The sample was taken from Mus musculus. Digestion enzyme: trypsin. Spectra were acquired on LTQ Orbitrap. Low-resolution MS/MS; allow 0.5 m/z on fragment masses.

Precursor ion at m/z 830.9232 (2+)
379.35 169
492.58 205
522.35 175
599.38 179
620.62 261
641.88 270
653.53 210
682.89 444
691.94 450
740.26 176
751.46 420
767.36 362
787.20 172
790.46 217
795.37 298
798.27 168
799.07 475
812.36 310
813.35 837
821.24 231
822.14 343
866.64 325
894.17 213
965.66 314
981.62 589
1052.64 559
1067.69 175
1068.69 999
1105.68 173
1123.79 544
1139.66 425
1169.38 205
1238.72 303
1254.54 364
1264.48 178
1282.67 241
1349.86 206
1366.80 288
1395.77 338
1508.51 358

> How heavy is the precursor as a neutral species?
1659.832 Da, where the mass equals 2 times (m/z − 1.00728).

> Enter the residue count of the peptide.
Residues: 14.

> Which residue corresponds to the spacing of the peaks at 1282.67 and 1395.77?
The peaks are 113.10 apart, matching leucine or isoleucine (L/I) with residue mass 113.08.

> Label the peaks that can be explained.
1068.69 = y9, 981.62 = y8, 691.94 = y12^2, 1139.66 = y10, 1254.54 = y11, 767.36 = y6, 822.14 = prec-H2O^2, 1395.77 = b12, 866.64 = y7, 795.37 = b7, 620.62 = y5, 1282.67 = b11, 492.58 = y4, 1169.38 = b10, 1264.48 = b11-H2O, 522.35 = b4, 379.35 = y3

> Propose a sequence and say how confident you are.
FMQDASDVM(ox)QLLLK(+6), 99%

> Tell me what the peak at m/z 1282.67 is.
Peak at m/z 1282.67, assigned b11: the first 11 residues (FMQDASDVMQL), charge 1+.

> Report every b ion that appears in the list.
b4, b7, b10, b11 and b12.

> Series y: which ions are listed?
y3, y4, y5, y6, y7, y8, y9, y10, y11 and y12.

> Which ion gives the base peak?
At m/z 1068.69 the ion is y9, which denotes the last 9 residues (SDVMQLLLK), charge 1+.